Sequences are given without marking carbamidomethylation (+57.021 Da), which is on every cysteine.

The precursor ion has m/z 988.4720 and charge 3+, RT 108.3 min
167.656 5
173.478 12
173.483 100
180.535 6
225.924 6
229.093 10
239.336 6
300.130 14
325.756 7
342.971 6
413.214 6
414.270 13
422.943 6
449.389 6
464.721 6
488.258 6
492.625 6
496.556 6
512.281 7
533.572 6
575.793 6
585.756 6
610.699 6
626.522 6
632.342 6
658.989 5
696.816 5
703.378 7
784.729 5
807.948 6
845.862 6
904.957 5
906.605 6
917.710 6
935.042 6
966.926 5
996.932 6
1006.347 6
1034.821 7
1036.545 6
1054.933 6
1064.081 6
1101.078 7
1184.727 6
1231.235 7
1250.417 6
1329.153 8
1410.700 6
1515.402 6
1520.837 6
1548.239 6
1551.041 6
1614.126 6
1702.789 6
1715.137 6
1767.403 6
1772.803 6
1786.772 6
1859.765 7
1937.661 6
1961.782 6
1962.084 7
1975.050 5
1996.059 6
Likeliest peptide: NNAIVGNIGHFDNEVDM(+15.99)AGLYAW(+31.99)PGIK (tentative)
Neutral mass: 2962.394 Da
Ions assigned:
167.656 5 unassigned
173.478 12 unassigned
173.483 100 unassigned
180.535 6 unassigned
225.924 6 unassigned
229.093 10 b2+
239.336 6 unassigned
300.130 14 b3+
325.756 7 unassigned
342.971 6 unassigned
413.214 6 b4+
414.270 13 y4+
422.943 6 unassigned
449.389 6 unassigned
464.721 6 unassigned
488.258 6 unassigned
492.625 6 unassigned
496.556 6 unassigned
512.281 7 b5+
533.572 6 unassigned
575.793 6 unassigned
585.756 6 unassigned
610.699 6 unassigned
626.522 6 unassigned
632.342 6 y5+
658.989 5 unassigned
696.816 5 unassigned
703.378 7 y6+
784.729 5 unassigned
807.948 6 unassigned
845.862 6 unassigned
904.957 5 unassigned
906.605 6 unassigned
917.710 6 unassigned
935.042 6 unassigned
966.926 5 unassigned
996.932 6 unassigned
1006.347 6 unassigned
1034.821 7 unassigned
1036.545 6 y9+
1054.933 6 unassigned
1064.081 6 unassigned
1101.078 7 unassigned
1184.727 6 unassigned
1231.235 7 unassigned
1250.417 6 unassigned
1329.153 8 unassigned
1410.700 6 unassigned
1515.402 6 unassigned
1520.837 6 unassigned
1548.239 6 unassigned
1551.041 6 unassigned
1614.126 6 unassigned
1702.789 6 unassigned
1715.137 6 unassigned
1767.403 6 unassigned
1772.803 6 unassigned
1786.772 6 unassigned
1859.765 7 unassigned
1937.661 6 unassigned
1961.782 6 unassigned
1962.084 7 unassigned
1975.050 5 unassigned
1996.059 6 unassigned

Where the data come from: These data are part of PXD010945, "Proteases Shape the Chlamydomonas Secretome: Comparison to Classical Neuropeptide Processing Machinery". This one is from Chlamydomonas reinhardtii. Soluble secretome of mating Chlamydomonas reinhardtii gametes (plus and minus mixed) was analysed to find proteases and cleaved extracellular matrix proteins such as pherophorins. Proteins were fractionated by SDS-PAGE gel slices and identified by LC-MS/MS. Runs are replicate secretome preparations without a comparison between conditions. Experimental condition: material: soluble secretome of mating gametes; extract: SDS-PAGE gel slice, tryptic digest. Protease: trypsin. For these measurements the instrument was Orbitrap Fusion and fragmentation was done by HCD.